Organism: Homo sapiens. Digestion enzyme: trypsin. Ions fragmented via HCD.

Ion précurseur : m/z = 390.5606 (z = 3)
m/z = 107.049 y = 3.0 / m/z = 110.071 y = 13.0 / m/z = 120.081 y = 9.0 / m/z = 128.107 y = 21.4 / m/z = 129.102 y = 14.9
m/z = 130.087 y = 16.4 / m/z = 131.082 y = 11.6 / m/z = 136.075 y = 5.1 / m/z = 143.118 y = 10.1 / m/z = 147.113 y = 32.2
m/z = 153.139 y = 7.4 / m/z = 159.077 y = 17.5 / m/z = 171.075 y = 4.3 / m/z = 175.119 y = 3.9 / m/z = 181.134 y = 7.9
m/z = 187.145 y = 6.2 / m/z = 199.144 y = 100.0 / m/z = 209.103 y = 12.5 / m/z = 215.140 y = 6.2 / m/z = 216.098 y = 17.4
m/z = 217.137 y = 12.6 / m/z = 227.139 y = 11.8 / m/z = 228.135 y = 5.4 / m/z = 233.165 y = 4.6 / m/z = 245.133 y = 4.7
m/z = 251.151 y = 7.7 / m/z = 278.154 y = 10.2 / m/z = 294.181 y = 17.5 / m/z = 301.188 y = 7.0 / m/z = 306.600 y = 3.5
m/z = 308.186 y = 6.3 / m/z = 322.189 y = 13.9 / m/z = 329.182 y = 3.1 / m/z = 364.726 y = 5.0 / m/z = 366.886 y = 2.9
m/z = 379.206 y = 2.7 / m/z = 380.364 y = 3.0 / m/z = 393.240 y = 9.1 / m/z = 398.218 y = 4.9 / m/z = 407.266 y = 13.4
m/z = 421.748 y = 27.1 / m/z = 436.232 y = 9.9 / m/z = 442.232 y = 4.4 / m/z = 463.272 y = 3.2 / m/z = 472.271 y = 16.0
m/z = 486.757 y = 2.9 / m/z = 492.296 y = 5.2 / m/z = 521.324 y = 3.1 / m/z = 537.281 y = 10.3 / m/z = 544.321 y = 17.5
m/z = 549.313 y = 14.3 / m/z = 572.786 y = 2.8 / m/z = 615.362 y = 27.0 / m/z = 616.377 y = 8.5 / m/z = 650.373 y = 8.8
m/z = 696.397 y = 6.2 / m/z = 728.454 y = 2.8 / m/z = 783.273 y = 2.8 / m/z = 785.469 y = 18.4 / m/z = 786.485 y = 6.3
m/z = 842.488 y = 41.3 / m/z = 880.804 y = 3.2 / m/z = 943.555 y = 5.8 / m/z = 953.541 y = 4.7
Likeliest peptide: (ac)-ALTGGIAHLFK (0.99)
PTMs: acetylation on the N-terminus
Molecular formula: C55H88N14O14
Monoisotopic mass: 1168.6604 Da
Bond coverage: 9 of 10
Observed mass: 1168.660 Da
Order not fixed by the main ion series: A1-L2
Peak annotations:
199.144 a2
842.488 y8
147.113 y1
421.748 y8++
615.362 y5
785.469 y7
544.321 y4
294.181 y2
159.077 internal TG
216.098 internal TGG
130.087 y1-NH3
472.271 y9++
129.102 y1-H2O
322.189 internal IAH
407.266 y3
110.071 Imm-H
209.103 internal AH
227.139 b2
131.082 internal TG-CO
393.240 y7++
120.081 Imm-F
251.151 internal HL
308.186 y5++
215.140 internal LT
187.145 internal LT-CO
228.135 internal GGI
364.726 y6++
398.218 internal HLF
442.232 b5
463.272 y9-H2O++
329.182 internal LTGG
728.454 y6